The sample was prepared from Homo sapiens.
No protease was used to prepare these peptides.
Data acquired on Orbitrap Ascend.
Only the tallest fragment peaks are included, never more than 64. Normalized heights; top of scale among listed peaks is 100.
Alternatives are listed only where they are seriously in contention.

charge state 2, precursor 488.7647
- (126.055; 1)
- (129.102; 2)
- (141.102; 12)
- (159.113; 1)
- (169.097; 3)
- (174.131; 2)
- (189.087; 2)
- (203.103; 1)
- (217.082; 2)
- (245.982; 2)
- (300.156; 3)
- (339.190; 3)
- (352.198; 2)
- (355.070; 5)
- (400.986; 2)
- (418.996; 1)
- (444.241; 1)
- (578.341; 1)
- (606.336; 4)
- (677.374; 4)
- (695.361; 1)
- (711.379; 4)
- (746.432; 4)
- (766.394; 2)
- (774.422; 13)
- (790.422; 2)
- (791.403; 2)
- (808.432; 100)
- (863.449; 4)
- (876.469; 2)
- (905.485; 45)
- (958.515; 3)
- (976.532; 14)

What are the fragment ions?
y2 (203.10), y3 (300.16), y7 (711.38), y8 (808.43), y9 (905.49), b2 (169.10), b7 (677.37), b7++ (339.19), b8 (774.42), y8-H2O (790.42), y8-NH3 (791.40), y9-H2O++ (444.24), a2 (141.10), a8 (746.43), internal-PPTRGP (606.34)

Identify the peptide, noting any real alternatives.
APPTRGPPPS (near certain, 99%)

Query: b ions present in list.
b2, b7 and b8.

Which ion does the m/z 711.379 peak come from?
The peak at m/z 711.379 is y7: the last 7 residues (TRGPPPS), charge 1+.